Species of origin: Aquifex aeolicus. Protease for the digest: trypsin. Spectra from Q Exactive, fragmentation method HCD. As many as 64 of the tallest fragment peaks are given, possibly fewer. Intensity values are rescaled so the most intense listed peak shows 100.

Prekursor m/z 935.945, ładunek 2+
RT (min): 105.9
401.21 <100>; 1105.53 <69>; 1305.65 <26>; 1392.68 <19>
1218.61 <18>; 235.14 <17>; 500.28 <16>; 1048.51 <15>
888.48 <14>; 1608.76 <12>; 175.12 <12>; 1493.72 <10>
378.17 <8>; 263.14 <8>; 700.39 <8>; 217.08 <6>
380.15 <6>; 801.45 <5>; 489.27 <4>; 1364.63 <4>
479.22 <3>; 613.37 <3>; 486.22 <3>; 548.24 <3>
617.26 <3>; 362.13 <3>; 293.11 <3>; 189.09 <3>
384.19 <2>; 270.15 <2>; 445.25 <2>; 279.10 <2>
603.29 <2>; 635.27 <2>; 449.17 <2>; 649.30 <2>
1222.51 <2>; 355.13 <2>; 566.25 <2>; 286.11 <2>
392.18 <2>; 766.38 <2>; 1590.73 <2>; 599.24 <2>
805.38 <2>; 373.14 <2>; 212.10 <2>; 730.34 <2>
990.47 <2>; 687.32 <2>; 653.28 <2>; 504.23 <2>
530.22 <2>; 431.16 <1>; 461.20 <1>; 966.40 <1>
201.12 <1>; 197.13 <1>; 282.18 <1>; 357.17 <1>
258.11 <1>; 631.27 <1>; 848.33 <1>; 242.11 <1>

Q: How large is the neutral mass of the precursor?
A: It is 1869.875 Da, since (m/z − 1.00728) × 2 gives that value.

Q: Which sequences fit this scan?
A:
1) VYDTSSLGC[+57.0215]STSLVPER: firm, 99%

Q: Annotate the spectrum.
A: 175.12 y1 | 189.09 internal-TS | 197.13 internal-VP | 201.12 internal-SL | 217.08 internal-DT | 235.14 a2 | 263.14 b2 | 279.10 internal-YD | 362.13 internal-YDT-H2O | 378.17 b3 | 380.15 internal-YDT | 384.19 y3-NH3 | 401.21 y3 | 461.20 b4-H2O | 479.22 b4 | 500.28 y4 | 548.24 b5-H2O | 566.25 b5 | 613.37 y5 | 635.27 b6-H2O | 653.28 b6 | 700.39 y6 | 801.45 y7 | 805.38 b8-H2O | 888.48 y8 | 1048.51 y9 | 1105.53 y10 | 1218.61 y11 | 1305.65 y12 | 1392.68 y13 | 1493.72 y14 | 1590.73 y15-H2O | 1608.76 y15

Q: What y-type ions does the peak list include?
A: y1, y3, y4, y5, y6, y7, y8, y9, y10, y11, y12, y13, y14 and y15.